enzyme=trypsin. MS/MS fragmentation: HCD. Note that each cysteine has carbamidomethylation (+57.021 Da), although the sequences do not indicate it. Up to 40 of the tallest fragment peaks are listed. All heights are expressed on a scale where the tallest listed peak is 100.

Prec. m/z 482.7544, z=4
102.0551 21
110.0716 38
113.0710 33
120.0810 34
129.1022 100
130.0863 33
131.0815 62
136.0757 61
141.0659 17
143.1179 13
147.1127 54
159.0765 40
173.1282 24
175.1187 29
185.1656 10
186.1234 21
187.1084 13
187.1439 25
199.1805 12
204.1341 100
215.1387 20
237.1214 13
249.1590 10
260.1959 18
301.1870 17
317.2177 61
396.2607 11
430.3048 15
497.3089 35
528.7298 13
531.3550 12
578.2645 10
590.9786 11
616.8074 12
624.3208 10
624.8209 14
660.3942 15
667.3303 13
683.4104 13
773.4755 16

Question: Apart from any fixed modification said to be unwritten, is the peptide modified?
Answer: Yep: oxidation on M5.

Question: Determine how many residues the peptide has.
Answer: Residues: 17.

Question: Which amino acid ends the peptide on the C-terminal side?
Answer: That is lysine (K).

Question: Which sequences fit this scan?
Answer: GTNDM[Oxidation]KQQHVIETLIGK
Estimated confidence: 0.99

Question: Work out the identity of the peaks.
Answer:
mz,ion
102.0551,E immonium
110.0716,H immonium
129.1022,y1-H2O
130.0863,y1-NH3
131.0815,a2
141.0659,b2-H2O
147.1127,y1
159.0765,b2
186.1234,y2-H2O
187.1084,y2-NH3
187.1439,int(TL-CO)
204.1341,y2
215.1387,int(TL)
317.2177,y3
430.3048,y4
528.7298,b9²⁺
531.3550,y5
578.2645,b10²⁺
660.3942,y6
773.4755,y7

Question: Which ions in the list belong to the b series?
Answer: b2, b9 and b10.

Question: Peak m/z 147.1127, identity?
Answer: It is y1 at m/z 147.1127: the last residue (K), charge 1+.